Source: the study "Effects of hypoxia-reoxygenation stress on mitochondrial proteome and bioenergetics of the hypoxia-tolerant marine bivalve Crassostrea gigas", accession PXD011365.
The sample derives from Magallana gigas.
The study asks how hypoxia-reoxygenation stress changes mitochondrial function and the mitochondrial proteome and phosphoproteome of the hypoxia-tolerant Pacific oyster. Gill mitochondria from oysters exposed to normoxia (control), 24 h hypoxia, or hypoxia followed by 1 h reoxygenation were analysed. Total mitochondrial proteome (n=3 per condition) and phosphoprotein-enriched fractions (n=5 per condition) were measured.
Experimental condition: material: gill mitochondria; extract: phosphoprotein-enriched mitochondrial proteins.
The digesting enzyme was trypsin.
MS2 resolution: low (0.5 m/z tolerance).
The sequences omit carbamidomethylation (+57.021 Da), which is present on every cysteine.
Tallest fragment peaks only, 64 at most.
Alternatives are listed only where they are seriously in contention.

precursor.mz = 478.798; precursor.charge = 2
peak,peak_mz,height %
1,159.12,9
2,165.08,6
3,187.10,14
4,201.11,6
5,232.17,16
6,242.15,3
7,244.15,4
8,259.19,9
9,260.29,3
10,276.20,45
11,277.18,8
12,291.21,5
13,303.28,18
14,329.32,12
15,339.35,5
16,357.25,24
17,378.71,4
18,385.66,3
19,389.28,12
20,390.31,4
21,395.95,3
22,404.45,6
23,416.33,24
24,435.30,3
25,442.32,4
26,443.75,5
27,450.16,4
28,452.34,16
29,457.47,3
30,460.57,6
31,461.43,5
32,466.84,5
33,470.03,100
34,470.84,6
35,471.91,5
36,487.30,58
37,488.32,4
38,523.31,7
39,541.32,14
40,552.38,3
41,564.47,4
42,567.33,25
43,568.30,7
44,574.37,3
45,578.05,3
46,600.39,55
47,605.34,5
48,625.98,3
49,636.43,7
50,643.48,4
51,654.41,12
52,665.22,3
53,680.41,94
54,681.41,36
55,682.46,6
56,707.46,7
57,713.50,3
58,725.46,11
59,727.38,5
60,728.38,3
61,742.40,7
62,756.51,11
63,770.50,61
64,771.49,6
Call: SVGLIAIAGR (99%)
Calculated mass: 955.5815 Da
Intensity explained: 56%
Cleavages seen: 7 of 9
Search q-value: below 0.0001
Measured neutral mass: 955.581 Da
Residues the ladder does not order: S1-V2, G9-R10
Marked peaks: 232.17 y2, 303.28 y3, 416.33 y4, 487.30 y5, 600.39 y6, 713.50 y7, 770.50 y8, 187.10 b2, 244.15 b3, 357.25 b4, 541.32 b6, 654.41 b7, 725.46 b8, 452.34 b5-H2O, 523.31 b6-H2O, 636.43 b7-H2O, 707.46 b8-H2O, 159.12 a2, 329.32 a4, 442.32 a5, 470.03 parent-H2O++, 488.32 y5 isotope, 771.49 y8 isotope